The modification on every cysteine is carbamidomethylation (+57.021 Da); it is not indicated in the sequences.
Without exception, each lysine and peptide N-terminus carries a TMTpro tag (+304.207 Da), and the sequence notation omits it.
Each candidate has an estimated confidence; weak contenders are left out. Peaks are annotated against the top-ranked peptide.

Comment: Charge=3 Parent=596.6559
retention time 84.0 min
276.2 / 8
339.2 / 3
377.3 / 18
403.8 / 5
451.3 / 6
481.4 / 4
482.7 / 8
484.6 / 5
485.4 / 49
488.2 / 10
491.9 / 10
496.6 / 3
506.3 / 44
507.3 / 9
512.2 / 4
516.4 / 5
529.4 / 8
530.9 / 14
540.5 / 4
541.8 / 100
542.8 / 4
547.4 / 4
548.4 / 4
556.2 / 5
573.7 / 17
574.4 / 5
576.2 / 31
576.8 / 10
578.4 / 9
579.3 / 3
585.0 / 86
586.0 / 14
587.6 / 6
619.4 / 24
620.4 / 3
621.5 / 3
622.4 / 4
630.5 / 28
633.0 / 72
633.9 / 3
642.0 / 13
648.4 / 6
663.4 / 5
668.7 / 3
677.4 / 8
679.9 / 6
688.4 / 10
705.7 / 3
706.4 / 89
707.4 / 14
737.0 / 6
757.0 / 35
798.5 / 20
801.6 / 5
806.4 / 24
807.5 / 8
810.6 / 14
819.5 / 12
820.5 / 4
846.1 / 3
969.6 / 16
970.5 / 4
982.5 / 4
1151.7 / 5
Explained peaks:
276.2 → y2
377.3 → y3
506.3 → y4
619.4 → y5
819.5 → y7
982.5 → y8
491.9 → y8++
556.2 → y9++
578.4 → b2
677.4 → b3
806.4 → b4
969.6 → b5
485.4 → b5++
541.8 → b6++
585.0 → b7++
642.0 → b8++
757.0 → b10++
488.2 → y4-H2O
688.4 → y6-H2O
1151.7 → b7-H2O
633.0 → b8-H2O++
798.5 → b11-H2O++
706.4 → y6 or b9++
507.3 → y4 isotope
579.3 → b2 isotope
620.4 → y5 isotope
820.5 → y7 isotope
970.5 → b5 isotope
Top hit: SWVEYLSLETTR
Est. probability: 99%
Also possible: -
Elemental formula: C75[13C]7H127N17[15N]2O25; Calculated monoisotopic mass: 1786.9426 Da; Explained intensity: 71%; Bonds covered: 9 of 11; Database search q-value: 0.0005; Species: Homo sapiens; Neutral mass: 1786.946 Da; Order taken from the database: S1-W2, T11-R12

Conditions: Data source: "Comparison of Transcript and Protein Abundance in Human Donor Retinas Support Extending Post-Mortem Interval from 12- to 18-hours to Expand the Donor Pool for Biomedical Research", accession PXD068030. Taxon: Homo sapiens. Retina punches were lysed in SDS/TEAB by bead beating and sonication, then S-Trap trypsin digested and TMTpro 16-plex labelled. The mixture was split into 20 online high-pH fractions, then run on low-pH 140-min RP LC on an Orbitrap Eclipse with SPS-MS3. Proteolysis: trypsin. Instrument: Orbitrap Eclipse (fragmentation by CID). Fragment tolerance: 0.5 m/z.